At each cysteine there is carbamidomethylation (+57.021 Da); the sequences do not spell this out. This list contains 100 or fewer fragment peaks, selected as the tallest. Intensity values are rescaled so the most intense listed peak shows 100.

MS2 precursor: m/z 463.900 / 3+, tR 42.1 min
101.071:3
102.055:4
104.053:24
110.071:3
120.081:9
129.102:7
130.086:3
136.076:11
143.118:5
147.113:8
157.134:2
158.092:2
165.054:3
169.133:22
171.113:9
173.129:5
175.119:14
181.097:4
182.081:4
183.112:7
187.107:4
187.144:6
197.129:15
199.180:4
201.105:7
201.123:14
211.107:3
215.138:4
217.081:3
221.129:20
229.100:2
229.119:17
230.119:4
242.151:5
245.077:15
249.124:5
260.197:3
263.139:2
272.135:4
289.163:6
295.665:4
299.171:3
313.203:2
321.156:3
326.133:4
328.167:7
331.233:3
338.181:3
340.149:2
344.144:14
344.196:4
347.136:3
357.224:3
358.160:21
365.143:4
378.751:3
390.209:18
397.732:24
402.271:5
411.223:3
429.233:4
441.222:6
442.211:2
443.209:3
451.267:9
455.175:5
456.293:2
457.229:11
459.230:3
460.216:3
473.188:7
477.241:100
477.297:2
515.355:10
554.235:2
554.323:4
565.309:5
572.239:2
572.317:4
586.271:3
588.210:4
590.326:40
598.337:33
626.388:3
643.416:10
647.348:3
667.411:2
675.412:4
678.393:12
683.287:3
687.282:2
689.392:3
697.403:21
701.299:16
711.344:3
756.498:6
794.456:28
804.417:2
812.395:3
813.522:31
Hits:
1. LDEVEDVLSTNR, secure, 99%
PTMs: none; Monoisotopic mass: 1388.6783 Da; Source protein: Complex I-49kD (PSYICH_LOCUS192, A0A9P0CHT5); Protein positions: 257-268; Protein's organism: Psylliodes chrysocephalus
Peaks accounted for:
477.24	y4
590.33	y5
358.16	b3
390.21	y3
229.12	b2
701.30	b6
344.14	internal DEV
175.12	y1
201.12	a2
457.23	b4
473.19	internal DEVE
289.16	y2
429.23	a4
272.14	y2-NH3
102.06	imm. E
295.67	y5(2+)
572.32	y5-H2O
230.12	y4-H2O(2+)
326.13	internal DEV-H2O
586.27	b5
460.22	y4-NH3
211.11	b2-H2O
689.39	y6
459.23	y4-H2O
683.29	b6-H2O
340.15	b3-H2O
804.42	y7
158.09	y1-NH3
Likely also present: MPVFIYR (2+), giving b2 229.10, b3 328.17, y2 338.18, y3 451.27, y4 598.34, y5 697.40, y6 794.46

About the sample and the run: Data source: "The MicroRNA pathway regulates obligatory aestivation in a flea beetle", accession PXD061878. The sample derives from Psylliodes chrysocephalus. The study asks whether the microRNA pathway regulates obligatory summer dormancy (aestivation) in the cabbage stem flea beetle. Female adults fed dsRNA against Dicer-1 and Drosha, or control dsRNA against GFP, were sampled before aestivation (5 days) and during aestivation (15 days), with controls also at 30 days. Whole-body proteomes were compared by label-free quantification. Sample conditions: material: whole body, adult females (pool of 4). The digesting enzyme was trypsin. MS/MS on Q Exactive, fragmentation by HCD.